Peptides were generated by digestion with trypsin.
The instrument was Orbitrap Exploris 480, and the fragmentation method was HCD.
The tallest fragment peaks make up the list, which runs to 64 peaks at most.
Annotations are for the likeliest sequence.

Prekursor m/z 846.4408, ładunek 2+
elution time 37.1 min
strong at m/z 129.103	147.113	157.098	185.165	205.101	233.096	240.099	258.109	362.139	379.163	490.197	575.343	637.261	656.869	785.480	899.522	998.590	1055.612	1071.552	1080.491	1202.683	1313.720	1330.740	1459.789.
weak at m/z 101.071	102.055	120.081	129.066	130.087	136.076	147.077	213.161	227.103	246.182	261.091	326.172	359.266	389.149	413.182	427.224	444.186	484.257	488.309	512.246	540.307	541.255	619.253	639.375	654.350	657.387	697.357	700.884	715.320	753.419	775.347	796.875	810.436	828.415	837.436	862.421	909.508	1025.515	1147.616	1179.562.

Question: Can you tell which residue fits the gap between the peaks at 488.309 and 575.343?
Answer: The two peaks differ by 87.034; this matches serine (S), residue mass 87.032.

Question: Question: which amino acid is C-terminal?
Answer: K, lysine.

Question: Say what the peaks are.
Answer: 101.071: immonium Q | 102.055: immonium E | 120.081: immonium F | 129.103: y1-H2O | 130.087: y1-NH3 | 147.113: y1 | 157.098: int. GV | 185.165: int. IV-CO | 205.101: a2 | 213.161: int. IV | 233.096: b2 | 240.099: int. EQ-H2O | 246.182: y2 | 258.109: int. EQ | 261.091: int. ME | 359.266: y3 | 362.139: b3 | 389.149: int. MEQ | 488.309: y4 | 490.197: b4 | 540.307: int. PISEI | 575.343: y5 | 619.253: b5-H2O | 637.261: b5 | 639.375: int. PISEIV | 656.869: y12-H2O^2 | 775.347: b7-H2O | 785.480: y7 | 837.436: parent-H2O^2 | 899.522: y8 | 998.590: y9 | 1055.612: y10 | 1202.683: y11 | 1313.720: y12-NH3 | 1330.740: y12 | 1459.789: y13

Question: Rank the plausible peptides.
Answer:
- TMEQFGVNPISEIVK [very high, 99%]

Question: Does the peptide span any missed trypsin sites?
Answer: None.

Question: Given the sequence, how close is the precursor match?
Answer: The m/z should be 846.4373 in theory, so the error is +4.2 ppm.

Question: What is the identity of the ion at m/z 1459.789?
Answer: The annotation at m/z 1459.789 is y13, which stands for the last 13 residues (EQFGVNPISEIVK), charge 1+.

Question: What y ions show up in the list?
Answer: y1, y2, y3, y4, y5, y7, y8, y9, y10, y11, y12 and y13.